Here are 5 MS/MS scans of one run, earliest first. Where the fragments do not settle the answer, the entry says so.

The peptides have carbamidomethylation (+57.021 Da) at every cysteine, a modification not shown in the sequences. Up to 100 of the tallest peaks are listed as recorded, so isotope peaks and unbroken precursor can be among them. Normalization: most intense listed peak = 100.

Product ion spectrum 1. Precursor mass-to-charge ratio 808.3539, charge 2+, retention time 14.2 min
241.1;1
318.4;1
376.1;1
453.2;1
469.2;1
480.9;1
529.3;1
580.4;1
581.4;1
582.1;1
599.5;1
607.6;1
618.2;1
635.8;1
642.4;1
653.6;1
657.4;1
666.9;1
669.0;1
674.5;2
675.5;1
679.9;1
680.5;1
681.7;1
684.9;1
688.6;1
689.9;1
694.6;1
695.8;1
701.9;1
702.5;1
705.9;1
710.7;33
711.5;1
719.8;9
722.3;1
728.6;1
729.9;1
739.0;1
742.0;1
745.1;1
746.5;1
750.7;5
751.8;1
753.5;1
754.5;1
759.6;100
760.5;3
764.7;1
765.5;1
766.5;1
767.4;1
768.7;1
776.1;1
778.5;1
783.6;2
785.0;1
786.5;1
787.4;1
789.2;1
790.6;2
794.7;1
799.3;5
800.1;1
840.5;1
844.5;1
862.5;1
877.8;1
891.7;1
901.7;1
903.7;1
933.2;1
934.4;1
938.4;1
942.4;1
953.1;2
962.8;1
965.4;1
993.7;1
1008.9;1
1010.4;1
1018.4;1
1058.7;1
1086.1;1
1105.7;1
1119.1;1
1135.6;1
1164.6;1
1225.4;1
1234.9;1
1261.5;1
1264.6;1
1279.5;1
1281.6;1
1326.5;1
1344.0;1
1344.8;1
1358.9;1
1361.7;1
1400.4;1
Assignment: TRPRS(ph)PS(ph)PVSSER
Conf.: 0.40
Measured neutral mass: 1614.693 Da
Assigned peaks: {"759.6": "prec-H3PO4++", "799.3": "prec-H2O++"}

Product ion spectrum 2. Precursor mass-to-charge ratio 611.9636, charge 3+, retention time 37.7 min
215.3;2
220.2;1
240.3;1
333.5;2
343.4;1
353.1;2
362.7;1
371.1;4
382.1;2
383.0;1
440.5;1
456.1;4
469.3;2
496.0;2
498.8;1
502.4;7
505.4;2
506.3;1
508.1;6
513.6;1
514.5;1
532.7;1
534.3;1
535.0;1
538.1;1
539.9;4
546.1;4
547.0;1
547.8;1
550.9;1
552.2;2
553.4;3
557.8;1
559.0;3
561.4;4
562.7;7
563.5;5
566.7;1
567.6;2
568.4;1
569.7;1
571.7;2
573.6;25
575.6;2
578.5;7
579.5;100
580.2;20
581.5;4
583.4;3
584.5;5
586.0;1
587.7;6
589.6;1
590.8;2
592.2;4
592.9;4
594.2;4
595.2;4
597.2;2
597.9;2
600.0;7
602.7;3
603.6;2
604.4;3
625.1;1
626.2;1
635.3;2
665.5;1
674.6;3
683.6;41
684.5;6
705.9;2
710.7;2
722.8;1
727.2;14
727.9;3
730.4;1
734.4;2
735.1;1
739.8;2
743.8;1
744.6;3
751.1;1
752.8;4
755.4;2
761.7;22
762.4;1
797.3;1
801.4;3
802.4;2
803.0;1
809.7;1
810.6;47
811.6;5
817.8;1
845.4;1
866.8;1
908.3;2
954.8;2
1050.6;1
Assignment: TLS(ph)SPTGTETNPPKAPR
Conf.: 0.75
Other possibilities: TLSS(ph)PTGTETNPPKAPR, 0.20
The peaks do not settle the modification site.
Protein's organism: Mus musculus
Measured neutral mass: 1832.869 Da
Assigned peaks (best match): {"579.5": "prec-H3PO4+++", "584.5": "y11++", "683.6": "y13++", "727.2": "y14++", "761.7": "y15-H3PO4++", "810.6": "y15++"}

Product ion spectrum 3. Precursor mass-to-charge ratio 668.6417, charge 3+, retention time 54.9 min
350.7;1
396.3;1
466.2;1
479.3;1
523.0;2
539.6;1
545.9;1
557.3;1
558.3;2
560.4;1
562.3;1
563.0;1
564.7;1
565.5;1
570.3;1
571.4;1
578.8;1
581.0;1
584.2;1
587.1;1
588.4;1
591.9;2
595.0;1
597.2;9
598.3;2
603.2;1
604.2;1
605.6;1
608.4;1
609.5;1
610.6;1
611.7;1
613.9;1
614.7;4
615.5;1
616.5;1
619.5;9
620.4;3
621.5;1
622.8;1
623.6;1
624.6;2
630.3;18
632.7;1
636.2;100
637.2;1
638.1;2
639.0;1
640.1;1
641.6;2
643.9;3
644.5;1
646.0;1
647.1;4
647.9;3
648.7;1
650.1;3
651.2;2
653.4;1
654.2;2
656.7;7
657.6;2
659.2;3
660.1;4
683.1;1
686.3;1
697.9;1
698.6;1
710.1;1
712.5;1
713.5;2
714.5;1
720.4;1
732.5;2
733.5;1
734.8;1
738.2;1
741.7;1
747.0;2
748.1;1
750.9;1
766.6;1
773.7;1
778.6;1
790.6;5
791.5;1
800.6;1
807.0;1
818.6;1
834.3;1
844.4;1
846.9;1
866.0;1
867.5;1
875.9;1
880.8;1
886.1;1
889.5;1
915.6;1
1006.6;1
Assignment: S(ph)SGLSTPVAPS(ph)AGHLAHVR
Conf.: 0.45
Other possibilities: SS(ph)GLSTPVAPS(ph)AGHLAHVR, 0.20; S(ph)SGLST(ph)PVAPSAGHLAHVR, 0.15; SS(ph)GLST(ph)PVAPSAGHLAHVR, 0.05
The peaks do not settle the modification site.
Protein's organism: Mus musculus
Measured neutral mass: 2002.903 Da
Assigned peaks (best match): {"636.2": "prec-H3PO4+++", "656.7": "b14-H3PO4++", "732.5": "y6", "733.5": "y6 iso1", "747.0": "y14++", "790.6": "y15++"}

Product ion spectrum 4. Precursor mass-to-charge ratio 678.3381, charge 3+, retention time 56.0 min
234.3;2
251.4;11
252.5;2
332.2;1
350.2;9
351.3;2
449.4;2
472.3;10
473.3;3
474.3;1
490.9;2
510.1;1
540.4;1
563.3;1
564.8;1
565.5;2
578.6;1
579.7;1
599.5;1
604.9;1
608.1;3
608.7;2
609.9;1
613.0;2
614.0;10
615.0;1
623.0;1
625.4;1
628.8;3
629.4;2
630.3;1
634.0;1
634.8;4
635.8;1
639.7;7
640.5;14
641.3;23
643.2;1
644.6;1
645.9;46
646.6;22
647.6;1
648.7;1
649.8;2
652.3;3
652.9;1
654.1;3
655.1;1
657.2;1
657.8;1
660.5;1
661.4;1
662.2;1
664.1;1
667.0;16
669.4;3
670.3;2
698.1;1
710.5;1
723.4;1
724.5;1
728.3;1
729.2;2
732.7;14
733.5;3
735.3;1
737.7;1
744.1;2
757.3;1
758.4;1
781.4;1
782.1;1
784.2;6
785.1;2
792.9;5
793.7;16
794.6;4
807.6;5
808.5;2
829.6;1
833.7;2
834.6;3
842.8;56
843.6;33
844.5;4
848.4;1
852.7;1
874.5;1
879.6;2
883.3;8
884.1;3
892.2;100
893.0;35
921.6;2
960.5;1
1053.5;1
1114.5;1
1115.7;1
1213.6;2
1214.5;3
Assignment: LHVVENDFVGRQS(ph)PVTR
Conf.: 0.99
Chemical formula: C85H138N27O29P
Theoretical neutral mass: 2031.9891 Da
Precursor mass error: +1.6 ppm
Protein's organism: Mus musculus
Measured neutral mass: 2031.992 Da
Assigned peaks: {"251.4": "b2", "350.2": "b3", "351.3": "b3 iso1", "449.4": "b4", "472.3": "y4", "473.3": "y4 iso1", "614.0": "y10++", "645.9": "prec-H3PO4+++", "669.4": "y6-H3PO4", "732.7": "b13-H3PO4++", "744.1": "y13-H3PO4++", "807.6": "b7", "808.5": "b7 iso1", "833.7": "y14-H2O++", "842.8": "y14++", "883.3": "y15-H2O++", "892.2": "y15++"}

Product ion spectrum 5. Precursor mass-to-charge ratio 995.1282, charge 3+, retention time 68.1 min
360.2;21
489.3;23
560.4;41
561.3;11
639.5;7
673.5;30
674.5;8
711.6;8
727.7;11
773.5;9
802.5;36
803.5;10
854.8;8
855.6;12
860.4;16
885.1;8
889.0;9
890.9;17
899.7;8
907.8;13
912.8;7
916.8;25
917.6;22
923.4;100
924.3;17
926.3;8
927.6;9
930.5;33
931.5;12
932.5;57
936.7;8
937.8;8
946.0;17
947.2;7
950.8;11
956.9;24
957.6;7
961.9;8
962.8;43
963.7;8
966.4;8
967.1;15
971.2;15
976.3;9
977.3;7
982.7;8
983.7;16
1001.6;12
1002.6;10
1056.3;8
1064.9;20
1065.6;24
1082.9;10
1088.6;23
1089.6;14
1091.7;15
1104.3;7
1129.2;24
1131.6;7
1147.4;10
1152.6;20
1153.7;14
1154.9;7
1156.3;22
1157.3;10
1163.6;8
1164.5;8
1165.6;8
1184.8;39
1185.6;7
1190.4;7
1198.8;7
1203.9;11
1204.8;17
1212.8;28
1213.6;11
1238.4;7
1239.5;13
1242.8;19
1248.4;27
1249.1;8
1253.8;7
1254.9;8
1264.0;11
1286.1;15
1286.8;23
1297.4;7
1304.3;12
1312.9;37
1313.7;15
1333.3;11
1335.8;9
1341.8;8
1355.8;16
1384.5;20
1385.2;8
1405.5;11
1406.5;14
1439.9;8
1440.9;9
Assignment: SEPVSVQKPTVTSVCS(ph)ESAQELAEGQR
Conf.: 0.50
Other possibilities: SEPVSVQKPTVTS(ph)VCSESAQELAEGQR, 0.35; SEPVSVQKPTVTSVCSES(ph)AQELAEGQR, 0.10
The peaks do not settle the modification site.
Measured neutral mass: 2982.363 Da
Assigned peaks (best match): {"360.2": "y3", "489.3": "y4", "560.4": "y5", "561.3": "y5 iso1", "673.5": "y6", "674.5": "y6 iso1", "802.5": "y7", "803.5": "y7 iso1", "855.6": "b8", "899.7": "b17-H3PO4++", "923.4": "y25+++", "930.5": "y8", "931.5": "y8 iso1", "962.8": "prec-H3PO4+++", "1001.6": "y9", "1064.9": "y19++", "1088.6": "y10", "1089.6": "y10 iso1", "1091.7": "b20++", "1129.2": "y20++", "1152.6": "b11", "1153.7": "b11 iso1", "1156.3": "b21++", "1163.6": "b22-H3PO4++", "1212.8": "b22++", "1242.8": "y22++", "1248.4": "b23++", "1253.8": "b12", "1286.1": "y23++", "1312.9": "b24++", "1335.8": "y24++", "1384.5": "y12 or y25++", "1405.5": "b26++", "1439.9": "b14", "1440.9": "b14 iso1"}

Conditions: Biological source: Mus musculus. Sample details: material: heart; extract: phosphopeptide enrichment (Fe-IMAC); method: LTQ Orbitrap Velos, CID ion trap MS/MS. Enzymatic digestion was performed using trypsin. The fragments were produced by CID. Fragment tolerance: 0.5 m/z.